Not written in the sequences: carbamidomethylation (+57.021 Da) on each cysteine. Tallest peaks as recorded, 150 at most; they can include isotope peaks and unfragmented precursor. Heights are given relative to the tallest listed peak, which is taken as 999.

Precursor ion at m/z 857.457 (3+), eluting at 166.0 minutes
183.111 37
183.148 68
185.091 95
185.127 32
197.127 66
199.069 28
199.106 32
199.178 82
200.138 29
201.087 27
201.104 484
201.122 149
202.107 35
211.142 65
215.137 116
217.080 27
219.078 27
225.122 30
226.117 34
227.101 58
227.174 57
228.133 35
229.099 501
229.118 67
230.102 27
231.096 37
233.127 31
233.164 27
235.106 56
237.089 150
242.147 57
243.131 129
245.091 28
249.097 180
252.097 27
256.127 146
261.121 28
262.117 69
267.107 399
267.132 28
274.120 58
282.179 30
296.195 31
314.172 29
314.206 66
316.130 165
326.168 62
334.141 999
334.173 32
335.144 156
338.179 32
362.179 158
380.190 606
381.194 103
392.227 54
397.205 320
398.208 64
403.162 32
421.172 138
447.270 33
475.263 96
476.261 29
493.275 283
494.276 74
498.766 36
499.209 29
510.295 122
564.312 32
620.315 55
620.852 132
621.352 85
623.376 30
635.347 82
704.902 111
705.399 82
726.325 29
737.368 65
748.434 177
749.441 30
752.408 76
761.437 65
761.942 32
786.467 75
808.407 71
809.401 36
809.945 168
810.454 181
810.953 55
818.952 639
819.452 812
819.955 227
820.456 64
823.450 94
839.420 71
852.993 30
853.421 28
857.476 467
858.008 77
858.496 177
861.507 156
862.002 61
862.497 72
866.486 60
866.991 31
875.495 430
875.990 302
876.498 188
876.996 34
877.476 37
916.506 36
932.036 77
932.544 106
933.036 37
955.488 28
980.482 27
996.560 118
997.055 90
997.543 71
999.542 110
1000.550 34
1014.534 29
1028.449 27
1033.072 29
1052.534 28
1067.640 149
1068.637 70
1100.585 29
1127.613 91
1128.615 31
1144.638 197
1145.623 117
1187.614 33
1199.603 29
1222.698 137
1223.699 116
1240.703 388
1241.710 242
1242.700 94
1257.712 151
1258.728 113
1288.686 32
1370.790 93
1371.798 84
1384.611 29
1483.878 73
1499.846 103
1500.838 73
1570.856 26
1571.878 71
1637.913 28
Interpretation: EHILPSLSHLLPALDLLEASSPMS (0.99)
Elemental formula: C115H188N28O36S
Calculated monoisotopic mass: 2569.3462 Da
Matched intensity: 67%
Backbone bonds with an ion: 16 of 23
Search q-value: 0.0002
Protein's organism: Mus musculus
Measured neutral mass: 2569.349 Da
Residues the ladder does not order: E1-H2, P5-S8, P12-A13, A19-S20, M23-S24
Ion assignments: 183.111 [internal-SL-H2O], 183.148 [internal-LP-CO], 185.091 [internal-PS], 185.127 [internal-AL], 199.178 [internal-IL-CO], 201.087 [internal-EA], 201.104 [internal-PM-CO], 201.122 [internal-SL], 202.107 [internal-PM-CO isotope], 211.142 [internal-LP], 215.137 [internal-LE-CO], 219.078 [y2-H2O], 225.122 [internal-LE-H2O], 227.174 [internal-IL], 229.099 [internal-PM], 229.118 [internal-LD], 230.102 [internal-PM isotope], 237.089 [y2], 243.131 [internal-LE], 249.097 [b2-H2O], 267.107 [b2], 282.179 [internal-LPA], 314.172 [internal-LEA], 316.130 [y3-H2O], 334.141 [y3], 335.144 [y3 isotope], 338.179 [internal-LSH], 362.179 [b3-H2O], 380.190 [b3], 381.194 [b3 isotope], 397.205 [internal-PALD], 398.208 [internal-PALD isotope], 403.162 [y4-H2O], 421.172 [y4], 475.263 [b4-H2O], 493.275 [b4], 494.276 [b4 isotope], 498.766 [b9-H2O(2+)], 564.312 [b10(2+)], 620.852 [b11(2+)], 621.352 [b11(2+) isotope], 623.376 [internal-PALDLL], 635.347 [internal-PSLSHL], 704.902 [b13(2+)], 705.399 [b13(2+) isotope], 761.437 [b14(2+)], 761.942 [b14(2+) isotope], 809.945 [b15-H2O(2+)], 818.952 [b15(2+)], 819.452 [b15(2+) isotope], 819.955 [b15(2+) 2nd isotope], 820.456 [b15(2+) 3rd isotope], 866.486 [b16-H2O(2+)], 866.991 [b16-H2O(2+) isotope], 875.495 [b16(2+)], 875.990 [b16(2+) isotope], 876.498 [b16(2+) 2nd isotope], 876.996 [b16(2+) 3rd isotope], 877.476 [b8], 932.036 [b17(2+)], 932.544 [b17(2+) isotope], 996.560 [b18(2+)], 997.055 [b18(2+) isotope], 1014.534 [b9], 1127.613 [b10], 1128.615 [b10 isotope], 1222.698 [b11-H2O], 1223.699 [b11-H2O isotope], 1240.703 [b11], 1241.710 [b11 isotope]

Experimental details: Sample species: Mus musculus. Sample conditions: genotype: wild type. The protease here was trypsin. Acquisition: HCD on Q Exactive Plus.